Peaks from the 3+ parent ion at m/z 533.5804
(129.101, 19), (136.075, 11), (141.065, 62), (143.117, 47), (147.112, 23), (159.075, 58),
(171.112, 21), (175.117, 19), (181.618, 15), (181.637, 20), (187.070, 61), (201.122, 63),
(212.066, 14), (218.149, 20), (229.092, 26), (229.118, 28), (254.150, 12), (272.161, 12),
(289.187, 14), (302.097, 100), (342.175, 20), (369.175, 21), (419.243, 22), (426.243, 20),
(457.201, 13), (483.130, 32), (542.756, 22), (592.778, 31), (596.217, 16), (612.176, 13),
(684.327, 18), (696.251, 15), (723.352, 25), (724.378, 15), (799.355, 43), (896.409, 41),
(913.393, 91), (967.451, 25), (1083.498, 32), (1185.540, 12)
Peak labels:
ion	m/z
y1 +K	147.112
y2 +A	218.149
y3 +A	289.187
y4 +H	426.243
y6 +EE	684.327
y7 +D	799.355
y8 +N	913.393
y8++	457.201
y10 +GI	1083.498
y11++ +T	592.778
b2 +AD	187.070
b3 +D	302.097
y1-H2O	129.101
y2-NH3	201.122
y3-NH3	272.161
a2	159.075
internal GI-CO	143.117
internal GI	171.112
internal DL	229.118
Proposed peptides:
  ADDLTGINDEEHAAK, probability 99%
Formula: C65H103N19O28; Precursor error: -1.6 ppm; Bonds covered: 11 of 14; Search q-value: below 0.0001

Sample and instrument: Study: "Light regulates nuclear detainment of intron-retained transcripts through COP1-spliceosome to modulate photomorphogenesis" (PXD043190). The sample was prepared from Arabidopsis thaliana. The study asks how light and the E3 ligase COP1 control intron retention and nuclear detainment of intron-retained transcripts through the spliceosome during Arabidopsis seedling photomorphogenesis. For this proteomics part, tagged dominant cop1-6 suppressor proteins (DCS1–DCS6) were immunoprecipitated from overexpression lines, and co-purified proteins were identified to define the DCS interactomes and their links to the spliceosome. Recorded for this sample: genotype: DCS1 overexpression (YFP tag); treatment: immunoprecipitation bait DCS1 (YFP tag). The digesting enzyme was trypsin. Note that the data were acquired on Orbitrap Fusion with HCD fragmentation.